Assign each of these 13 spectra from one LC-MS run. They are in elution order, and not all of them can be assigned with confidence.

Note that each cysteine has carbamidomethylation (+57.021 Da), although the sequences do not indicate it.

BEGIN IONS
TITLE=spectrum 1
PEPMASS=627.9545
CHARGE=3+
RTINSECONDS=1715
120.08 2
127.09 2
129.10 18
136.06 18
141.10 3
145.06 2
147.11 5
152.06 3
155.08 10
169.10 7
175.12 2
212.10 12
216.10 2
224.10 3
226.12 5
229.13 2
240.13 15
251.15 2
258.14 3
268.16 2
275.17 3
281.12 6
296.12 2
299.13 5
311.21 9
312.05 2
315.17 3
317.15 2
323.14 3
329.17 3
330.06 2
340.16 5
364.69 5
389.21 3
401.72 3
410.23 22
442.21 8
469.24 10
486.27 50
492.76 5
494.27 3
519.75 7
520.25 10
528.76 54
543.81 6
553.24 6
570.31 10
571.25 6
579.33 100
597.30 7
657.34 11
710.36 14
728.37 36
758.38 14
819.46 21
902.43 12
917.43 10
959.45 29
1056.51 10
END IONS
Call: ASKFS[+79.9663]PGAPGGSGSQPNQK
Probability: 90%
Could also be: AS[+79.9663]KFSPGAPGGSGSQPNQK (5%)
The peaks do not settle the modification site.
Protein match: Zyxin (ZYX, Q15942)
Position in protein: 277-295
Termini: one end was not made by the enzyme
Annotation for the leading candidate:
ion	m/z
imm. F	120.08
PG-28 internal	127.09
y1-18	129.10
AP-28 internal	141.10
y1	147.11
PG internal	155.08
AP internal	169.10
PN internal	212.10
SQ internal	216.10
QP internal	226.12
y2-17	258.14
y2	275.17
PGGS internal	299.13
b7-98^2+	329.17
QPN internal	340.16
b8-98^2+	364.69
y3	389.21
y4-17	469.24
y4	486.27
y11-18^2+	519.75
y11-17^2+	520.25
y11^2+	528.76
y5-17	597.30
b7-98	657.34
b8-98	728.37
y7	758.38
y9	902.43
y10	959.45
y11	1056.51

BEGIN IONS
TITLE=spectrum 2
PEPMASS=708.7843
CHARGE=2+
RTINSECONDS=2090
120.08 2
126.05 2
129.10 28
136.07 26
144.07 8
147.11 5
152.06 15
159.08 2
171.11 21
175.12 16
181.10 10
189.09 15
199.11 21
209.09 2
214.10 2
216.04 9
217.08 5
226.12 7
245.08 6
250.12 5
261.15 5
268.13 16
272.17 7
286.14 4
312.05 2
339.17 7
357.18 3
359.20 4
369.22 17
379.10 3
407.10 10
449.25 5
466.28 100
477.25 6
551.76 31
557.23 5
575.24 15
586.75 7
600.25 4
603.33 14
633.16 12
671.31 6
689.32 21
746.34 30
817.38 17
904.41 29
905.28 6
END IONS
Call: EDY[+79.9663]YYHPPPR
Probability: 50%
Could also be: EDYY[+79.9663]YHPPPR (45%)
The peaks do not settle the modification site.
Protein match: Heterogeneous nuclear ribonucleoprotein R (HNRNPR, O43390)
Position in protein: 432-441
Annotation for the leading candidate:
ion	m/z
y1	175.12
imm. Y(ph)	216.04
a2	217.08
b2	245.08
y2	272.17
y3	369.22
y4-17	449.25
y4	466.28
y8^2+	586.75
y5	603.33
b4-18	633.16

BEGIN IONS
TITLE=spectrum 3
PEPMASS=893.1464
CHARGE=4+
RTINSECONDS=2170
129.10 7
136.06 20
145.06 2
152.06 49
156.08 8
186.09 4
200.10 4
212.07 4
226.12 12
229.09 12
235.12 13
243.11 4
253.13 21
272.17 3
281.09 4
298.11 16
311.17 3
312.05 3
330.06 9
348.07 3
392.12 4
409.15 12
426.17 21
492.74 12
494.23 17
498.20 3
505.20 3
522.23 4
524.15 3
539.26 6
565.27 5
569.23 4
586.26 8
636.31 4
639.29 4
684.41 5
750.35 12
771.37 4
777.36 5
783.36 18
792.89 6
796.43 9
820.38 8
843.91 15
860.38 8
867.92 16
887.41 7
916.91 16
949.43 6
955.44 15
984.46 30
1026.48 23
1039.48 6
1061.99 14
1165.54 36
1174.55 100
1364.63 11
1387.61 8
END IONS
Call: NNS[+79.9663]QIASGQNQPQAAAGSHQLSMGQPHNAAGPSPH
Probability: 98%
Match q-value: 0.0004
Protein match: Rho GTPase-activating protein 17 (ARHGAP17, Q68EM7)
Position in protein: 593-627
Termini: one end was not made by the enzyme
Annotation:
ion	m/z
SG internal	145.06
y1	156.08
GQ internal	186.09
QA internal	200.10
b2-17	212.07
QP internal	226.12
b2	229.09
y2-18	235.12
QN internal	243.11
y2	253.13
b3-98	298.11
S[+79.9663]QI internal	409.15
b4-98	426.17
y10^2+	492.74
y5	494.23
b4	524.15
b5-98	539.26
y6	565.27
y7	636.31
y8	750.35
y24^3+	783.36
y9	887.41
y19^2+	955.44
y10	984.46
y21^2+	1026.48
y22^2+	1061.99
y24-18^2+	1165.54
y24^2+	1174.55
y14	1387.61

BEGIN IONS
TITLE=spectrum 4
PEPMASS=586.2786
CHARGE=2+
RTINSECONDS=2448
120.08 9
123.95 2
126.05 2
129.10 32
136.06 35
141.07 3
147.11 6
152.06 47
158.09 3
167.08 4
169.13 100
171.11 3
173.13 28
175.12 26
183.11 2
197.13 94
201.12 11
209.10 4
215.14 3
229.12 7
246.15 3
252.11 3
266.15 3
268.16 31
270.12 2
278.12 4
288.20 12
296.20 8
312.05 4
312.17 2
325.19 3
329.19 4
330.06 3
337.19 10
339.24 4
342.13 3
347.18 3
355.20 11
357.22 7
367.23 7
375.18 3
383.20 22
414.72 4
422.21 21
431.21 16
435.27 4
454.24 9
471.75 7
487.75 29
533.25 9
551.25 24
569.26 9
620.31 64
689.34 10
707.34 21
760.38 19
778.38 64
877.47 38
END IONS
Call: VPVAS[+79.9663]PSAHNI
Probability: 70%
Could also be: VPVASPS[+79.9663]AHNI (25%)
The peaks do not settle the modification site.
Protein match: Serine/threonine-protein kinase MARK2 (MARK2, Q7KZI7)
Position in protein: 565-575
Annotation for the leading candidate:
ion	m/z
a2	169.13
VA internal	171.11
b2	197.13
AH internal	209.10
y2-17	229.12
y2	246.15
HN internal	252.11
PVA internal	268.16
b3	296.20
a4	339.24
b4	367.23
y3	383.20
b9-98^2+	414.72
y4	454.24
b10-98^2+	471.75
y10-98^2+	487.75
y6-18	620.31
y7-98	707.34
y8-98	778.38

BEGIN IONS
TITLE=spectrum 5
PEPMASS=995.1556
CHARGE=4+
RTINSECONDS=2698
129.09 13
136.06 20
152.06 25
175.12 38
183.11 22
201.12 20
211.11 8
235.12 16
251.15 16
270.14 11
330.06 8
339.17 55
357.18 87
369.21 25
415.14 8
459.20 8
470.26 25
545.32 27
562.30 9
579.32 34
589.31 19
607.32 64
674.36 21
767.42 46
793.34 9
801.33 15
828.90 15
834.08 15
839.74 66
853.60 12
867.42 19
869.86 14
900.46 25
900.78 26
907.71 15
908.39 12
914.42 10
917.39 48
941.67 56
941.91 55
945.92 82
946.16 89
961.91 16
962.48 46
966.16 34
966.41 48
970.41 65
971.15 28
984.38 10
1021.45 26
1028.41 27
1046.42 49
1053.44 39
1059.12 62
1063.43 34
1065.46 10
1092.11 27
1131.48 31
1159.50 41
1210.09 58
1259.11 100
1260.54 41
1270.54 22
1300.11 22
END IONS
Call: EVQIHPDSDQISGLHGNS[+79.9663]FHS[+79.9663]EDEIEY[+79.9663]ENQKR
Probability: 45%
Could also be: EVQIHPDSDQIS[+79.9663]GLHGNSFHS[+79.9663]EDEIEY[+79.9663]ENQKR (25%); EVQIHPDS[+79.9663]DQISGLHGNSFHS[+79.9663]EDEIEY[+79.9663]ENQKR (10%); none of these (20%)
The peaks do not settle the modification site.
Protein match: Receptor-type tyrosine-protein kinase FLT3 (FLT3, P36888)
Position in protein: 742-773
Annotation for the leading candidate:
ion	m/z
y1	175.12
a2	201.12
b2-18	211.11
b3-18	339.17
b3	357.18
PDSD internal	415.14
y6^2+	459.20
b4	470.26
y4	545.32
a5	579.32
b5-18	589.31
b5	607.32
y5	674.36
y12-98^2+	801.33
b15^2+	828.90
y13-98^2+	869.86
b17^2+	914.42
y6	917.39
b9	1021.45
y7-18	1028.41
y7	1046.42
b20-17^2+	1131.48
y8	1159.50
y9-18	1270.54

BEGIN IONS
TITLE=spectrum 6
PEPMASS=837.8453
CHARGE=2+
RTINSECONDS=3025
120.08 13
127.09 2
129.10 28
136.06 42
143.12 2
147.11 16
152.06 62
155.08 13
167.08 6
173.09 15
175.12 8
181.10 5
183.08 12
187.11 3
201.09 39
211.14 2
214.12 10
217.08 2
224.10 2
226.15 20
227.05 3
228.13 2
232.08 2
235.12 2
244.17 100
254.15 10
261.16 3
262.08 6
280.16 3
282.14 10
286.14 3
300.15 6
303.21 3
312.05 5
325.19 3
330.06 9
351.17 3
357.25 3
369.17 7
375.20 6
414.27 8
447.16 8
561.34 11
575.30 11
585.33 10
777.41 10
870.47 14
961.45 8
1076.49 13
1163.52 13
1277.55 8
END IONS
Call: EAVNSDS[+79.9663]DSEFGIPK
Probability: 90%
Protein match: DNA topoisomerase 2-beta (TOP2B, Q02880)
Position in protein: 1518-1532
Termini: one end was not made by the enzyme
Annotation:
ion	m/z
imm. F	120.08
y1-18	129.10
y1	147.11
a2	173.09
b2-18	183.08
b2	201.09
IP internal	211.14
VN internal	214.12
SE internal	217.08
y2-18	226.15
y2	244.17
b3-18	282.14
b3	300.15
y3	357.25
y4	414.27
y5	561.34
y7	777.41
y9-98	961.45
y10-98	1076.49
y11-98	1163.52

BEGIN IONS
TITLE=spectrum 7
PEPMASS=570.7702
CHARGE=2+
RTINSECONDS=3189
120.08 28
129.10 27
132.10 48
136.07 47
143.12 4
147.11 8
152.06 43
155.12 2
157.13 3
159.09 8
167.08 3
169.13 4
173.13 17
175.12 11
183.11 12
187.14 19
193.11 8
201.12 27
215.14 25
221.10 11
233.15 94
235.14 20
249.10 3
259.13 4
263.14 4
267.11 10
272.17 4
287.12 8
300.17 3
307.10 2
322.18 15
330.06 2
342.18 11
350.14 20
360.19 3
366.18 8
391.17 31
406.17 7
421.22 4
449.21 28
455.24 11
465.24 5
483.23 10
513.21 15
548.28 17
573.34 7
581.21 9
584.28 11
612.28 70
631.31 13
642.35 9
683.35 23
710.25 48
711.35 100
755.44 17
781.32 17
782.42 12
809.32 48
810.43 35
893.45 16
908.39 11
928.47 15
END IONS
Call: VYT[+79.9663]HEVVTL
Probability: 99%
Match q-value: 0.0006
Protein match: Cyclin-dependent kinase 1 (CDK1, P06493)
Position in protein: 159-167
Termini: one end was not made by the enzyme
Annotation:
ion	m/z
y1	132.10
imm. Y	136.07
VT-28 internal	173.13
VT-18 internal	183.11
VT internal	201.12
y2-18	215.14
y2	233.15
a2	235.14
HE-18 internal	249.10
b2	263.14
HE internal	267.11
HEV internal	366.18
HEVV internal	465.24
b4-98	483.23
b4	581.21
b5-98	612.28
b5	710.25
b6-98	711.35
a6	781.32
b6	809.32
b7	908.39

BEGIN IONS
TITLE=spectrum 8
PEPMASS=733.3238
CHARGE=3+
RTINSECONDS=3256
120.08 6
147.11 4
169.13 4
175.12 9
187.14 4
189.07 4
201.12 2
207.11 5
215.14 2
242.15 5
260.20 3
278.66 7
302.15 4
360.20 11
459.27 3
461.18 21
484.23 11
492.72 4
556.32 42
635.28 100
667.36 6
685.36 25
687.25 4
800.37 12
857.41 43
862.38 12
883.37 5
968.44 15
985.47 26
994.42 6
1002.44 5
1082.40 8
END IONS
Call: S[+79.9663]FSMHDLTTIQGDEPVGQR
Probability: 50%
Could also be: SFS[+79.9663]MHDLTTIQGDEPVGQR (45%)
The peaks do not settle the modification site.
Protein match: Receptor expression-enhancing protein 3 (REEP3, Q6NUK4)
Position in protein: 150-168
Annotation for the leading candidate:
ion	m/z
imm. F	120.08
y1	175.12
LT-28 internal	187.14
LT internal	215.14
IQ internal	242.15
y5^2+	278.66
y3	360.20
y4	459.27
y9-18^2+	484.23
y5	556.32
y6	685.36
b6-98	687.25
y8	857.41
y9-17	968.44
y9	985.47
b9-98	1002.44
b9-18	1082.40

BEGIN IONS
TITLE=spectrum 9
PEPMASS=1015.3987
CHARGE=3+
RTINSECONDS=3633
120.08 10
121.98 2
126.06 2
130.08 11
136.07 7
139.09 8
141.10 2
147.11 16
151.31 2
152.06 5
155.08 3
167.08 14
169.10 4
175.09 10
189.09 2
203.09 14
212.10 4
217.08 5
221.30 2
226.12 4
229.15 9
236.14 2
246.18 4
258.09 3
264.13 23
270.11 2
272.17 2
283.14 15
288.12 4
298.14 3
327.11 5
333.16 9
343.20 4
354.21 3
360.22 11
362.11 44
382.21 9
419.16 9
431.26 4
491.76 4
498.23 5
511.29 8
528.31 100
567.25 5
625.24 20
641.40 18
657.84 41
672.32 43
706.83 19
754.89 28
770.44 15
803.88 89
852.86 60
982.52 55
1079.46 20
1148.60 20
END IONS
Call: MAESPCS[+79.9663]PSGQQPPS[+79.9663]PPS[+79.9663]PDELPANVK
Probability: 75%
Could also be: MAESPCSPS[+79.9663]GQQPPS[+79.9663]PPS[+79.9663]PDELPANVK (10%); MAES[+79.9663]PCSPSGQQPPS[+79.9663]PPS[+79.9663]PDELPANVK (10%)
The peaks do not settle the modification site.
Protein match: Protein scribble homolog (SCRIB, Q14160)
Position in protein: 1292-1318
Annotation for the leading candidate:
ion	m/z
PA-28 internal	141.10
y1	147.11
PA internal	169.10
ES-28 internal	189.09
b2	203.09
ES internal	217.08
QP internal	226.12
y2-17	229.15
y2	246.18
PC internal	258.09
AES-18 internal	270.11
PAN internal	283.14
AES internal	288.12
y3-17	343.20
y3	360.22
PPS[+79.9663] internal	362.11
PANV internal	382.21
b4	419.16
y4	431.26
y5-17	511.29
y5	528.31
y6	641.40
y12^2+	672.32
y13-98^2+	706.83
y7	770.44
y15-98^2+	803.88
y15^2+	852.86
y9	982.52
y11-98	1148.60

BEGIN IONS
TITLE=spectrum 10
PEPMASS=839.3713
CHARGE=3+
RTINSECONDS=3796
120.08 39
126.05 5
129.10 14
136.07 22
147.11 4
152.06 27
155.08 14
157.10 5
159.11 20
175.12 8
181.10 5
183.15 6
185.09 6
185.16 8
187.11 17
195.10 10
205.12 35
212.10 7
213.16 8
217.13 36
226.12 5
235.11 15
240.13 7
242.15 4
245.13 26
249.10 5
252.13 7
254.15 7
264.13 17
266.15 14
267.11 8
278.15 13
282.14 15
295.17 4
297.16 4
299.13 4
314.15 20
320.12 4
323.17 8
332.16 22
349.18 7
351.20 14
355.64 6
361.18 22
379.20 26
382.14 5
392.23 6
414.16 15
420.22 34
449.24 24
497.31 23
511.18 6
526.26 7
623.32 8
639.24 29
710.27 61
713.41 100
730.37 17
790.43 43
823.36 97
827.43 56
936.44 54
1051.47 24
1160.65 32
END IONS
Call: HEDEQALLDQNS[+79.9663]QTPPPSPFSV
Probability: 65%
Could also be: HEDEQALLDQNSQT[+79.9663]PPPSPFSV (30%)
The peaks do not settle the modification site.
Protein match: E3 ubiquitin-protein ligase MYCBP2 (MYCBP2, O75592)
Position in protein: 2670-2691
Annotation for the leading candidate:
ion	m/z
imm. F	120.08
y2-18	187.11
y2	205.12
b2-18	249.10
PPS-18 internal	264.13
b2	267.11
PPS internal	282.14
SPF-18 internal	314.15
b5^2+	320.12
SPF internal	332.16
b6^2+	355.64
PPPS internal	379.20
b3	382.14
y4	449.24
b4	511.18
PPSPF internal	526.26
PPPSPF internal	623.32
b5	639.24
b6	710.27
y7	730.37
b7	823.36
y8	827.43
b8	936.44
b9	1051.47

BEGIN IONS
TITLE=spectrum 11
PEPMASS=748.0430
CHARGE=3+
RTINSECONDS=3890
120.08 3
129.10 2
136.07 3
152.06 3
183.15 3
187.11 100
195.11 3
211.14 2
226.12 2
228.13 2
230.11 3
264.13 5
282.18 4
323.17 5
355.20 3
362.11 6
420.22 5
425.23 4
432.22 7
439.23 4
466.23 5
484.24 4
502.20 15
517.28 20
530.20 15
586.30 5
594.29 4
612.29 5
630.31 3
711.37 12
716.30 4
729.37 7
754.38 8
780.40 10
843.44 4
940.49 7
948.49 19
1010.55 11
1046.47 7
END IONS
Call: EGTLTQVPLAPPPPGAPPS[+79.9663]PAPA
Probability: 90%
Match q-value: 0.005
Protein match: Protein PRRC2A (PRRC2A, P48634)
Position in protein: 1129-1151
Termini: one end was not made by the enzyme
Annotation:
ion	m/z
PL-28 internal	183.15
y2	187.11
PP internal	195.11
PL internal	211.14
PGA internal	226.12
QV internal	228.13
TQ internal	230.11
PLA internal	282.18
PPGA internal	323.17
y4	355.20
PPS[+79.9663] internal	362.11
PPPGA internal	420.22
b5-18	484.24
PPPPGA internal	517.28
PPS[+79.9663]PA internal	530.20
b6-18	612.29
b6	630.31
b7-18	711.37
y7	716.30
b7	729.37
y10-98	843.44
y11-98	940.49
b10	1010.55

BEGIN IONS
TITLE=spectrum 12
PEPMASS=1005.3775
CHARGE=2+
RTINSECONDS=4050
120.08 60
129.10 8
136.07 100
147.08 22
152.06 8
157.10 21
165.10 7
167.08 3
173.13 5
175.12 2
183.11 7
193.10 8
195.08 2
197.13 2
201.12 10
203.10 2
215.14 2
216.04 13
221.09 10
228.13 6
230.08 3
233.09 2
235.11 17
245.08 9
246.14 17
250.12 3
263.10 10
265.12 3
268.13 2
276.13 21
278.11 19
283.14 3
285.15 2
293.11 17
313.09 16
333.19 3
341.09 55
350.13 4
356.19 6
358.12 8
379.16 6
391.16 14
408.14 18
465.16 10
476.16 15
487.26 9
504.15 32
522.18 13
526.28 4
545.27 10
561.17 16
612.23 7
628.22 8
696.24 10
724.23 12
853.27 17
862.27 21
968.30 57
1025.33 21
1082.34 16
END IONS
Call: GGYEDPY[+79.9663]YGYEDFQVGA
Probability: 80%
Could also be: GGYEDPYY[+79.9663]GYEDFQVGA (5%)
The peaks do not settle the modification site.
Protein match: Heterogeneous nuclear ribonucleoprotein Q (SYNCRIP, O60506)
Position in protein: 479-495
Annotation for the leading candidate:
ion	m/z
imm. F	120.08
imm. Y	136.07
y2	147.08
imm. Y(ph)	216.04
y3-18	228.13
y3	246.14
a3	250.12
b3	278.11
QVG internal	285.15
GYE internal	350.13
y4-18	356.19
DFQ internal	391.16
YED internal	408.14
GYED internal	465.16
PY[+79.9663]Y internal	504.15
b5	522.18
PY[+79.9663]YG internal	561.17
PY[+79.9663]YGY internal	724.23
PY[+79.9663]YGYE internal	853.27
b7	862.27
b8	1025.33
b9	1082.34

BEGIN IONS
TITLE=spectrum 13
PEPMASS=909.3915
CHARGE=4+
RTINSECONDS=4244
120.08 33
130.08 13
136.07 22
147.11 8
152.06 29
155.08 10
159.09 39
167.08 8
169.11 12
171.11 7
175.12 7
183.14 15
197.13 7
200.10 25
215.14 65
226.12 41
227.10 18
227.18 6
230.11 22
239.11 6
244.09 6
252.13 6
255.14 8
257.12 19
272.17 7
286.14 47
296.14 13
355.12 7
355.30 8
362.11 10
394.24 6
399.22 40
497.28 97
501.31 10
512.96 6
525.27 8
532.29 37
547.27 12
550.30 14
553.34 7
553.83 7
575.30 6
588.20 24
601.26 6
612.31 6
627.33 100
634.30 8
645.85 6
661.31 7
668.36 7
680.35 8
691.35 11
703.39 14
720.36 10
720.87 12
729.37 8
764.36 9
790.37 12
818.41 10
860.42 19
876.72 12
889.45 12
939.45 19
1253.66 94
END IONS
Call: EDQQS[+79.9663]FTGS[+79.9663]RTYS[+79.9663]LVGQAWPGPLADMAPTRK
Probability: 15%
Could also be: EDQQS[+79.9663]FTGSRTY[+79.9663]S[+79.9663]LVGQAWPGPLADMAPTRK (10%); EDQQS[+79.9663]FT[+79.9663]GSRTYS[+79.9663]LVGQAWPGPLADMAPTRK (10%); EDQQS[+79.9663]FTGSRT[+79.9663]YS[+79.9663]LVGQAWPGPLADMAPTRK (5%); none of these (60%)
The peaks do not settle the modification site.
Annotation for the leading candidate:
ion	m/z
imm. F	120.08
y1	147.11
imm. W	159.09
PGP internal	252.13
GQA internal	257.12
b3-18	355.12
y4	501.31
y10^2+	550.30
y12^2+	627.33
y6	703.39
y13^2+	720.36
y7	818.41
y8	889.45
y12	1253.66

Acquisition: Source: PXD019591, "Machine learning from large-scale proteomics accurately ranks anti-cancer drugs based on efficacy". The biological material was derived from Homo sapiens. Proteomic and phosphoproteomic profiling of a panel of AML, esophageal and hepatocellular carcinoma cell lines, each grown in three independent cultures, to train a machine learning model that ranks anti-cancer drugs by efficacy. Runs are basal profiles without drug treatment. Experimental condition: material: cancer cell line. For digestion, trypsin was used. Spectra from Q Exactive Plus.